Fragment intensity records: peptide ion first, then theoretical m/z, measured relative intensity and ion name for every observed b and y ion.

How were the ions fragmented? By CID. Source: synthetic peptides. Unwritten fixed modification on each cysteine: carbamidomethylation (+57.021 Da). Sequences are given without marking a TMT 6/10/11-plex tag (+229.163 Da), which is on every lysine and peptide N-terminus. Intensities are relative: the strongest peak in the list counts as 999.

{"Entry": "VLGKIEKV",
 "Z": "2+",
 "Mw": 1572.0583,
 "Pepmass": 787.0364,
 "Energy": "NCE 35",
 "mz": [329.239, 428.805, 442.323, 475.344, 485.347, 499.344, 537.868, 549.868, 566.379, 604.387, 622.921, 717.471, 728.497, 856.602, 969.686, 1074.729, 1098.729, 1131.750, 1244.834],
 "intensity": [230, 30, 150, 350, 20, 40, 40, 150, 140, 180, 410, 200, 999, 240, 160, 70, 370, 370, 450],
 "annotation": ["b1", "b4(2+)", "b2", "y2", "b5(2+)", "b3", "y5(2+)", "b6(2+)", "y6(2+)", "y3", "y7(2+)", "y4", "b7(2+)", "b4", "b5", "y5", "b6", "y6", "y7"]}

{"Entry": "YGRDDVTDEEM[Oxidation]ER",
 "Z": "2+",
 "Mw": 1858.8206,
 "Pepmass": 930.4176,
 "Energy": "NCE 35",
 "mz": [304.162, 393.234, 450.255, 451.197, 580.240, 606.356, 627.743, 640.801, 709.282, 721.383, 734.304, 824.309, 836.410, 843.362, 935.478, 1024.425, 1036.526, 1139.452, 1151.553, 1254.479, 1280.596, 1409.638, 1410.580, 1685.716],
 "intensity": [10, 10, 10, 50, 40, 50, 40, 20, 500, 330, 20, 50, 400, 60, 20, 260, 30, 240, 999, 70, 120, 110, 40, 130],
 "annotation": ["y2", "b1", "b2", "y3", "y4", "b3", "y10(2+)", "b9(2+)", "y5", "b4", "y12(2+)", "y6", "b5", "b12(2+)", "b6", "y8", "b7", "y9", "b8", "y10", "b9", "b10", "y11", "b12"]}

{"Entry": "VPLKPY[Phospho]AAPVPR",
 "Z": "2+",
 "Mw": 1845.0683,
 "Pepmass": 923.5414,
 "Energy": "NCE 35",
 "mz": [272.172, 329.239, 468.293, 539.375, 654.357, 689.899, 710.899, 759.426, 787.959, 836.486, 853.397, 896.633, 950.450, 1307.753, 1378.790, 1420.792, 1517.844, 1574.911],
 "intensity": [60, 200, 60, 140, 40, 30, 100, 999, 40, 10, 40, 500, 519, 160, 40, 70, 480, 140],
 "annotation": ["y2", "b1", "y4", "b3", "y9(2+)", "b8(2+)", "y10(2+)", "y11(2+)", "b10(2+)", "b11(2+)", "y7", "b4", "y8", "b7", "b8", "y10", "y11", "b10"]}

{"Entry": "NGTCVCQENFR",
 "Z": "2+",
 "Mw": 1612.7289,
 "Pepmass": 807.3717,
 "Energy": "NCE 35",
 "mz": [322.187, 344.213, 401.235, 436.230, 502.282, 556.734, 565.273, 607.258, 662.313, 693.331, 761.381, 853.362, 921.412, 952.431, 1049.471, 1112.461, 1178.513, 1213.509, 1270.530, 1292.556, 1439.625],
 "intensity": [40, 190, 100, 330, 170, 10, 130, 20, 370, 150, 999, 310, 290, 210, 200, 210, 509, 120, 340, 180, 190],
 "annotation": ["y2", "b1", "b2", "y3", "b3", "y8(2+)", "y4", "y9(2+)", "b4", "y5", "b5", "y6", "b6", "y7", "b7", "y8", "b8", "y9", "y10", "b9", "b10"]}

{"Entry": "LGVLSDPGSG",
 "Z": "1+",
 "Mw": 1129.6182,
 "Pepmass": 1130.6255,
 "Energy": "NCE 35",
 "mz": [343.254, 400.276, 499.344, 612.428, 699.460, 814.487, 968.561, 1055.593],
 "intensity": [10, 30, 70, 80, 50, 999, 20, 30],
 "annotation": ["b1", "b2", "b3", "b4", "b5", "b6", "b8", "b9"]}

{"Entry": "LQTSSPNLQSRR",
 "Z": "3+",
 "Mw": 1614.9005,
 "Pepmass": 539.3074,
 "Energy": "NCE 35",
 "mz": [175.119, 273.659, 331.220, 343.254, 387.222, 418.252, 435.749, 471.313, 479.264, 522.781, 546.311, 572.361, 573.305, 637.334, 659.395, 721.402, 746.425, 773.438, 870.490, 957.522, 1070.604, 1198.663],
 "intensity": [196, 10, 21, 227, 21, 247, 443, 278, 124, 72, 41, 247, 237, 330, 330, 999, 783, 21, 51, 196, 41, 21],
 "annotation": ["y1", "y4(2+)", "y2", "b1", "y6(2+)", "y3", "y7(2+)", "b2", "y8(2+)", "y9(2+)", "y4", "b3", "y10(2+)", "y11(2+)", "y5", "b11(2+)", "b5", "y6", "y7", "y8", "b8", "b9"]}

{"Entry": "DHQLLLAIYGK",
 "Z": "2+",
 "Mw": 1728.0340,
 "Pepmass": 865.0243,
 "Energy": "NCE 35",
 "mz": [345.197, 376.276, 390.744, 418.745, 433.297, 447.287, 475.287, 482.256, 503.829, 510.806, 560.371, 596.361, 610.315, 624.400, 677.390, 692.929, 709.445, 723.399, 780.482, 836.483, 893.566, 949.567, 1006.650, 1020.604, 1119.734, 1133.688, 1247.792, 1296.751, 1353.773, 1384.851],
 "intensity": [240, 340, 30, 40, 360, 30, 50, 210, 20, 20, 40, 809, 330, 20, 70, 70, 569, 490, 799, 999, 480, 659, 440, 579, 320, 410, 170, 130, 100, 280],
 "annotation": ["b1", "y1", "y5(2+)", "b5(2+)", "y2", "y6(2+)", "b6(2+)", "b2", "y7(2+)", "b7(2+)", "y8(2+)", "y3", "b3", "y9(2+)", "b10(2+)", "y10(2+)", "y4", "b4", "y5", "b5", "y6", "b6", "y7", "b7", "y8", "b8", "y9", "b9", "b10", "y10"]}

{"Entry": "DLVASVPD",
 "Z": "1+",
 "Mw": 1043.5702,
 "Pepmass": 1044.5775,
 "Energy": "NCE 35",
 "mz": [345.197, 458.281, 557.350, 628.387, 715.419, 814.487, 911.540],
 "intensity": [30, 30, 100, 110, 260, 999, 20],
 "annotation": ["b1", "b2", "b3", "b4", "b5", "b6", "b7"]}

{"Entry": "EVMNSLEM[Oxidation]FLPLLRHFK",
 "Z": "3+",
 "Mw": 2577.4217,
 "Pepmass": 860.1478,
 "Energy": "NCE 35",
 "mz": [376.276, 570.366, 660.403, 816.504, 838.481, 1032.523, 1139.725, 1179.559],
 "intensity": [333, 333, 333, 333, 999, 333, 666, 999],
 "annotation": ["y1", "y7(2+)", "y3", "y4", "y11(2+)", "b7", "y7", "b8"]}

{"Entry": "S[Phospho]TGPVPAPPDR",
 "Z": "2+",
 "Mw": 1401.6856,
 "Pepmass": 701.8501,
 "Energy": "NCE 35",
 "mz": [278.148, 290.146, 326.674, 376.208, 387.199, 397.169, 424.735, 453.246, 484.251, 498.216, 503.769, 555.289, 751.410, 848.462, 905.484, 919.449, 1006.532, 1016.502, 1113.554, 1228.581],
 "intensity": [10, 20, 110, 190, 40, 120, 80, 10, 999, 40, 20, 250, 709, 210, 230, 889, 340, 30, 20, 200],
 "annotation": ["y5(2+)", "y2", "y6(2+)", "y7(2+)", "y3", "b1", "y8(2+)", "y9(2+)", "y4", "b2", "y10(2+)", "y5", "y7", "y8", "y9", "b7", "y10", "b8", "b9", "b10"]}

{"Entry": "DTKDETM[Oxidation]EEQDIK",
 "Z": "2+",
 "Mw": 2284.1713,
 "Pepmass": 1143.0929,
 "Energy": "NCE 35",
 "mz": [345.197, 376.276, 489.360, 574.814, 604.387, 732.445, 741.845, 803.503, 841.403, 861.488, 898.917, 918.530, 920.474, 955.459, 970.998, 990.531, 1047.572, 1148.620, 1238.614, 1295.655, 1367.656, 1424.698, 1482.683, 1553.740, 1681.799, 1796.826, 1909.910, 1940.989],
 "intensity": [55, 209, 878, 88, 110, 230, 22, 132, 88, 187, 263, 999, 66, 88, 801, 77, 274, 55, 176, 22, 318, 66, 66, 88, 55, 373, 88, 33],
 "annotation": ["b1", "y1", "y2", "b6(2+)", "y3", "y4", "y10(2+)", "b3", "b10(2+)", "y5", "b11(2+)", "b4", "y11(2+)", "b12(2+)", "y12(2+)", "y6", "b5", "b6", "y8", "b7", "y9", "b8", "y10", "b9", "b10", "b11", "b12", "y12"]}

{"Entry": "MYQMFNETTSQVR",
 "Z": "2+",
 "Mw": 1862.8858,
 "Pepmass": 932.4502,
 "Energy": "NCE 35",
 "mz": [274.187, 361.211, 402.246, 489.278, 524.274, 541.267, 590.326, 606.788, 652.333, 670.817, 691.373, 783.373, 820.416, 1044.484, 1081.527, 1173.527, 1212.568, 1274.575, 1340.626, 1375.622, 1462.654, 1503.690, 1590.713, 1689.781],
 "intensity": [30, 545, 61, 121, 484, 121, 121, 30, 999, 121, 666, 969, 212, 363, 726, 726, 696, 333, 484, 151, 61, 696, 91, 212],
 "annotation": ["y2", "b1", "y3", "y4", "b2", "y9(2+)", "y5", "y10(2+)", "b3", "y11(2+)", "y6", "b4", "y7", "b6", "y9", "b7", "y10", "b8", "y11", "b9", "b10", "y12", "b11", "b12"]}

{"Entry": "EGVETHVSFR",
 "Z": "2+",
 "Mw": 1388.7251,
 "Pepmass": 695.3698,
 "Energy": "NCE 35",
 "mz": [441.730, 491.264, 515.303, 534.780, 644.345, 645.347, 745.393, 746.394, 875.437, 882.452, 981.520, 1031.527],
 "intensity": [20, 10, 20, 10, 30, 999, 20, 30, 10, 10, 10, 20],
 "annotation": ["b6(2+)", "b7(2+)", "b3", "b8(2+)", "b4", "y5", "b5", "y6", "y7", "b6", "b7", "y9"]}